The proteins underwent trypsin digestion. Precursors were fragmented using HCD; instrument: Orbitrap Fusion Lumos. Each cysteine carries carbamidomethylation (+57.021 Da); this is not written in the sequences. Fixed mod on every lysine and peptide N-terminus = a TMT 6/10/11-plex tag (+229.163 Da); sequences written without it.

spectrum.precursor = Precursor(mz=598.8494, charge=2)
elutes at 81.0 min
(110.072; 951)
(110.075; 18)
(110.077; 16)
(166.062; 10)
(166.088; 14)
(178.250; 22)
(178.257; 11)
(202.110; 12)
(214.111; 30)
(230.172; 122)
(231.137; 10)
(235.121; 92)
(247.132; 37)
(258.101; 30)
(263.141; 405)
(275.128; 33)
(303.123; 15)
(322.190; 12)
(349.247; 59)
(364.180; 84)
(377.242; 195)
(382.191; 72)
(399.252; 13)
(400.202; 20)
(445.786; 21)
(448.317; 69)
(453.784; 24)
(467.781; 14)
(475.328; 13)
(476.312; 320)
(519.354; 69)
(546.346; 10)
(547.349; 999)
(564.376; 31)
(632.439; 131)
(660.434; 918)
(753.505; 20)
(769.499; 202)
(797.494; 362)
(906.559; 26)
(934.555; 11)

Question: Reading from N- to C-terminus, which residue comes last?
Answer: F, phenylalanine.

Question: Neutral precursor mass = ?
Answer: Neutral mass: 1195.684 Da; formula: (m/z − 1.00728) × 2.

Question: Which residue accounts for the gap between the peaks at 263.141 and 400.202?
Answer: The gap is 137.061, which matches histidine (H), residue mass 137.059.

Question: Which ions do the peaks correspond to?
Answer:
| m/z | ion |
|---|---|
| 166.088 | y1 |
| 263.141 | y2 |
| 400.202 | y3 |
| 377.242 | b1 |
| 476.312 | b2 |
| 547.349 | b3 |
| 660.434 | b4 |
| 797.494 | b5 |
| 399.252 | b5(2+) |
| 934.555 | b6 |
| 467.781 | b6(2+) |
| 382.191 | y3-H2O |
| 349.247 | a1 |
| 448.317 | a2 |
| 519.354 | a3 |
| 632.439 | a4 |
| 769.499 | a5 |
| 906.559 | a6 |
| 235.121 | int HP |
| 247.132 | int HH-CO |
| 275.128 | int HH |
| 322.190 | int AIH |
| 110.072 | immonium H |
| 230.172 | whole tag |

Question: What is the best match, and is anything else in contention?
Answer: FVAIHHPF
ID confidence: high, 99%

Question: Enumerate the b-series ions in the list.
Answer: b1, b2, b3, b4, b5 and b6.

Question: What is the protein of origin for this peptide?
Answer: Aspartate--tRNA(Asp/Asn) ligase (aspS, B8FQR6), residues 445 to 452.

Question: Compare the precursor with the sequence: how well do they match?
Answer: From the calculated m/z, 598.8425, an error of +11.5 ppm follows.

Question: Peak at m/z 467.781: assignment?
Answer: m/z 467.781: b6(2+), the first 6 residues (FVAIHH), charge 2+.